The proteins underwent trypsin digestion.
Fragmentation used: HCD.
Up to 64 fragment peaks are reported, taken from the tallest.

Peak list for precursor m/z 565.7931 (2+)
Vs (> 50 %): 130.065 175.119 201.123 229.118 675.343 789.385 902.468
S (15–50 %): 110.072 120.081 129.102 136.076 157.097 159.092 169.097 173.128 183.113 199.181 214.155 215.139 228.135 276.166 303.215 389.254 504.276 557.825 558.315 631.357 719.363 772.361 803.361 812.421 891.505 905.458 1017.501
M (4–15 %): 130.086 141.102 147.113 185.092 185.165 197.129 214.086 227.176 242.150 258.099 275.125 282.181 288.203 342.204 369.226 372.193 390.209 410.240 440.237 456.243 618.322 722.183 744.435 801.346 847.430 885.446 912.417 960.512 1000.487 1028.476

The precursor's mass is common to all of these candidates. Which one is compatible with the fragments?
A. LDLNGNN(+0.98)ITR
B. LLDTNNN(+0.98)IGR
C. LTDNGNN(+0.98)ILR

Choice A, LDLNGNN(+0.98)ITR.

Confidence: 95%
Fragment annotation:
y1: 175.119
int(IT-H2O): 197.129
a2: 201.123
int(IT): 215.139
int(LN): 228.135
b2: 229.118
y2: 276.166
b3: 342.204
y3: 389.254
b4: 456.243
y4: 504.276
y5: 618.322
y6: 675.343
y7-NH3: 772.361
y7: 789.385
y8-NH3: 885.446
y8: 902.468
y9: 1017.501